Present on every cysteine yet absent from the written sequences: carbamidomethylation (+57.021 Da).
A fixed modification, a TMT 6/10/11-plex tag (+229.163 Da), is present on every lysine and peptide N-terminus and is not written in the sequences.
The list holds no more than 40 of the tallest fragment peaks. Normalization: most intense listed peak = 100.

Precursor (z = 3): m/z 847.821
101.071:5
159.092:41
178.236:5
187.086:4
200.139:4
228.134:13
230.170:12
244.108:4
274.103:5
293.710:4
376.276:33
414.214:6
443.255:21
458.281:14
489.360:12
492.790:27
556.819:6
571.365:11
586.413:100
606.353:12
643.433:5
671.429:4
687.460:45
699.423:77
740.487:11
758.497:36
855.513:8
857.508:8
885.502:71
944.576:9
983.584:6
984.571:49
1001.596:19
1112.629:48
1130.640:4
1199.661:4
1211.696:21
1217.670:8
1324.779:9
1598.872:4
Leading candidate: LDLQWVQVLSEGWATPLK
ID confidence: firm
PTMs: only the fixed ones
Matched intensity: 92%
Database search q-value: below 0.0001
Protein match: 3'-phosphoadenosine 5'-phosphosulfate synthase 2 (PAPSS2, A0ABI7WD07)
Organism: Felis catus
Observed mass: 2540.441 Da
Order not shown by the fragments: L1-D2
What each peak is:
101.071 → imm Q
159.092 → imm W
200.139 → int(VQ-CO)
228.134 → int(VQ)
230.170 → cleaved tag
244.108 → int(GW)
274.103 → int(SEG)
293.710 → y3++
376.276 → y1
414.214 → int(QWV)
458.281 → b2
489.360 → y2
492.790 → y7-NH3++
556.819 → y8-H2O++
571.365 → b3
586.413 → y3
671.429 → a4
687.460 → y4
699.423 → b4
740.487 → y5-H2O
758.497 → y5
857.508 → a5
885.502 → b5
944.576 → y6
983.584 → y7-H2O
984.571 → b6
1001.596 → y7
1112.629 → b7
1130.640 → y8
1199.661 → y9-H2O
1211.696 → b8
1217.670 → y9
1324.779 → b9

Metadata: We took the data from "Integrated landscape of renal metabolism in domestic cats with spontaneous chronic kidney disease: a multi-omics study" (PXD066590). The analysed material came from Felis catus. The digesting enzyme was trypsin. Instrument of acquisition: Orbitrap Fusion Lumos.